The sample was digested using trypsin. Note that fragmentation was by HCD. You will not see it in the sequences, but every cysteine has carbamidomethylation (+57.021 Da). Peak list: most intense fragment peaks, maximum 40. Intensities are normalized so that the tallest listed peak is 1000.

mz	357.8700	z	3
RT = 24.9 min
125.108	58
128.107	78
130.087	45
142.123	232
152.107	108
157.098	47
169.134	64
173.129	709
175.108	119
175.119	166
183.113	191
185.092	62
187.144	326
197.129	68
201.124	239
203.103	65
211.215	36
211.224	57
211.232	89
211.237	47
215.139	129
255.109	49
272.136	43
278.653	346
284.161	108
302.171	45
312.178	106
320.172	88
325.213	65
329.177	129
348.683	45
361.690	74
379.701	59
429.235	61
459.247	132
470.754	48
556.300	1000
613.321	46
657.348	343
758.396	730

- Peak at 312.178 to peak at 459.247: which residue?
  The observed gap, 147.069, agrees with the residue mass of phenylalanine (F), 147.068.

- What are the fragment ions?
  173.129 [internal TV-CO] | 175.108 [internal TT-CO] | 175.119 [y1] | 183.113 [internal TV-H2O] | 185.092 [internal TT-H2O] | 187.144 [a2] | 197.129 [b2-H2O] | 201.124 [internal TV] | 203.103 [internal TT] | 215.139 [b2] | 278.653 [y4^2+] | 284.161 [internal TVT-H2O] | 302.171 [internal TVT] | 312.178 [y2] | 320.172 [y5-H2O^2+] | 329.177 [y5^2+] | 379.701 [y6^2+] | 429.235 [y7^2+] | 459.247 [y3] | 470.754 [y8-H2O^2+] | 556.300 [y4] | 657.348 [y5] | 758.396 [y6]

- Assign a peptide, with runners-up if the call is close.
  LTVTTPFHR
Estimated confidence: 99%

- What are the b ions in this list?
  b2.